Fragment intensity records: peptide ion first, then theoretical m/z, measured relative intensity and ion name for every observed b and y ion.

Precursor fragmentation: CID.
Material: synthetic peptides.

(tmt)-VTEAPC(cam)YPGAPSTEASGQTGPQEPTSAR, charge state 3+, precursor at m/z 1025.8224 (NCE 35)
1847.868; 44 b16
1800.836; 44 y18
1760.836; 44 b15
1689.799; 44 b14
1560.757; 55 b13
1459.709; 100 b12
1386.661; 89 y14
1372.677; 33 b11
1315.624; 133 y13
1275.624; 932 b10
1259.069; 44 y25^2
1228.592; 122 y12
1223.551; 155 y24^2
1204.587; 33 b9
1171.570; 67 y11
1147.566; 22 b8
1095.009; 89 y22^2
1050.513; 999 b7
1043.512; 389 y10
1013.477; 666 y21^2
964.951; 89 y20^2
942.464; 799 y9
936.440; 133 y19^2
900.922; 477 y18^2
887.449; 133 b6
885.442; 389 y8
852.395; 55 y17^2
808.879; 33 y16^2
788.390; 33 y7
758.355; 55 y15^2
727.419; 22 b5
693.834; 55 y14^2
660.331; 222 y6
658.315; 55 y13^2
630.366; 244 b4
614.799; 55 y12^2
586.289; 33 y11^2
559.329; 133 b3
531.289; 566 y5
522.259; 22 y10^2
434.236; 33 y4
430.286; 55 b2
330.669; 11 y6^2
329.239; 22 b1

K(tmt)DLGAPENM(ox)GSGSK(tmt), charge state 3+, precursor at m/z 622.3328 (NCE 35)
1151.556; 20 y9
1054.573; 20 b8
940.530; 40 b7
925.461; 20 y7
811.488; 50 b6
754.367; 10 y13^2
745.361; 170 b13^2
714.435; 749 b5
701.845; 120 b12^2
696.853; 40 y12^2
673.335; 190 b11^2
664.383; 280 y5
643.398; 50 b4
640.311; 30 y11^2
629.819; 20 b10^2
611.800; 60 y10^2
607.361; 230 y4
601.308; 679 b9^2
586.376; 759 b3
576.282; 999 y9^2
527.790; 70 b8^2
520.329; 240 y3
473.292; 60 b2
470.769; 50 b7^2
463.308; 170 y2
406.247; 60 b6^2
376.276; 130 y1
357.721; 50 b5^2

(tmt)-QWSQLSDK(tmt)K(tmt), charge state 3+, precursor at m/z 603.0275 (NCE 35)
1074.542; 337 b7
1048.677; 93 y5
959.515; 23 b6
935.593; 58 y4
872.483; 70 b5
848.561; 23 y3
759.399; 93 b4
733.534; 128 y2
725.427; 407 y8^2
716.403; 151 b8^2
632.387; 279 y7^2
631.340; 58 b3
588.871; 105 y6^2
544.308; 116 b2
524.842; 139 y5^2
468.300; 128 y4^2
424.784; 70 y3^2
376.276; 151 y1
367.270; 999 y2^2
358.229; 209 b1

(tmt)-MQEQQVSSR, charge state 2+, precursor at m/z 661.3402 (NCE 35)
1147.562; 193 b8
1060.529; 229 b7
973.497; 590 b6
961.470; 578 y8
874.429; 397 b5
833.411; 277 y7
746.370; 229 b4
704.369; 554 y6
618.312; 999 b3
576.310; 180 y5
489.269; 265 b2
481.239; 12 y8^2
448.251; 72 y4
417.209; 24 y7^2
361.211; 289 b1
349.183; 132 y3
288.659; 48 y5^2

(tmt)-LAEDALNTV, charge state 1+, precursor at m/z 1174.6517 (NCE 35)
1057.573; 549 b8
956.525; 719 b7
842.482; 709 b6
832.405; 10 y8
729.398; 539 b5
658.361; 999 b4
543.334; 160 b3
414.291; 70 b2
343.254; 30 b1

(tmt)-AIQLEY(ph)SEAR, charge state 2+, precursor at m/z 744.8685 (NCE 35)
1314.618; 60 b9
1243.581; 140 b8
1188.530; 90 y9
1114.538; 20 b7
1027.506; 40 b6
947.387; 100 y7
834.303; 30 y6
784.477; 130 b5
705.260; 999 y5
655.434; 70 b4
542.350; 110 b3
414.291; 100 b2
301.207; 90 b1
246.156; 70 y2

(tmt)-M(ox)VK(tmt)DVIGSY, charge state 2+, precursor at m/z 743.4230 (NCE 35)
1160.711; 20 b6
1109.640; 120 y8
1047.627; 50 b5
1010.572; 90 y7
948.559; 80 b4
833.532; 20 b3
653.314; 450 y6
609.370; 310 b7^2
580.859; 849 b6^2
555.324; 20 y8^2
538.287; 60 y5
524.317; 559 b5^2
476.274; 40 b2
474.783; 999 b4^2
439.219; 40 y4
377.206; 60 b1
326.135; 10 y3
269.113; 10 y2

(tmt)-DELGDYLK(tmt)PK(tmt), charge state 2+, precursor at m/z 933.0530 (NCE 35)
1520.909; 80 y9
1392.777; 719 b8
1391.866; 110 y8
1278.782; 180 y7
1221.761; 60 y6
1106.734; 909 y5
1035.520; 240 b7
943.670; 100 y4
922.436; 90 b6
830.586; 270 y3
760.958; 709 y9^2
759.372; 30 b5
696.892; 320 b8^2
553.871; 320 y5^2
474.240; 999 b2
376.276; 110 y1
345.197; 150 b1

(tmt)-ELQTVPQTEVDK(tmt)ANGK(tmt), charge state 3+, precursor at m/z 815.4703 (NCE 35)
1644.932; 130 y11
1469.769; 320 b11
1419.821; 20 y9
1354.742; 20 b10
1318.773; 20 y8
1255.673; 40 b9
1189.730; 30 y7
1126.631; 20 b8
1090.662; 80 y6
1043.599; 170 y15^2
1035.068; 60 b15^2
1025.583; 30 b7
1006.557; 90 b14^2
987.057; 100 y14^2
975.635; 100 y5
949.535; 110 b13^2
923.028; 230 y13^2
914.017; 160 b12^2
872.504; 170 y12^2
822.970; 639 y11^2
800.472; 779 b5
774.443; 20 y10^2
710.414; 90 y9^2
701.403; 310 b4
659.890; 40 y8^2
618.377; 140 y4
600.355; 200 b3
595.369; 160 y7^2
547.340; 110 y3
545.835; 40 y6^2
488.321; 999 y5^2
472.297; 120 b2
433.297; 260 y2
376.276; 40 y1
359.213; 130 b1
309.692; 10 y4^2

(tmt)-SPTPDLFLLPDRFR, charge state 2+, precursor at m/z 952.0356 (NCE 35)
1728.952; 40 b13
1586.869; 30 y13
1581.884; 10 b12
1425.783; 240 b11
1388.769; 20 y11
1310.756; 10 b10
1291.716; 10 y10
1213.703; 210 b9
1176.689; 420 y9
1100.619; 130 b8
1063.605; 20 y8
987.535; 90 b7
916.536; 40 y7
864.980; 210 b13^2
840.466; 70 b6
803.452; 30 y6
793.938; 160 y13^2
791.446; 50 b12^2
727.382; 999 b5
694.888; 20 y11^2
690.368; 40 y5
612.355; 50 b4
588.848; 80 y9^2
515.303; 90 b3
478.288; 230 y3
414.255; 10 b2
322.187; 90 y2
317.202; 120 b1

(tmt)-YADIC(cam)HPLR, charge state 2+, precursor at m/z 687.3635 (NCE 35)
1199.608; 100 b8
1086.524; 70 b7
989.471; 210 b6
981.493; 190 y8
910.456; 110 y7
852.412; 180 b5
795.429; 959 y6
692.382; 50 b4
682.345; 10 y5
600.308; 70 b8^2
579.298; 999 b3
543.766; 30 b7^2
522.315; 70 y4
495.239; 90 b6^2
491.250; 20 y8^2
464.271; 70 b2
393.234; 100 b1
385.256; 80 y3
288.203; 50 y2

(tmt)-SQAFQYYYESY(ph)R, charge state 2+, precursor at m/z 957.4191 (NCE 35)
1739.719; 120 b11
1496.690; 70 b10
1469.577; 360 y10
1409.657; 649 b9
1398.540; 370 y9
1280.615; 400 b8
1251.472; 50 y8
1123.413; 529 y7
1117.552; 699 b7
960.350; 20 y6
799.322; 20 y11^2
797.287; 519 y5
791.425; 999 b5
735.292; 30 y10^2
699.774; 30 y9^2
663.366; 410 b4
634.223; 50 y4
516.298; 390 b3
505.181; 460 y3
480.679; 10 y6^2
445.261; 320 b2
418.149; 40 y2
317.202; 100 b1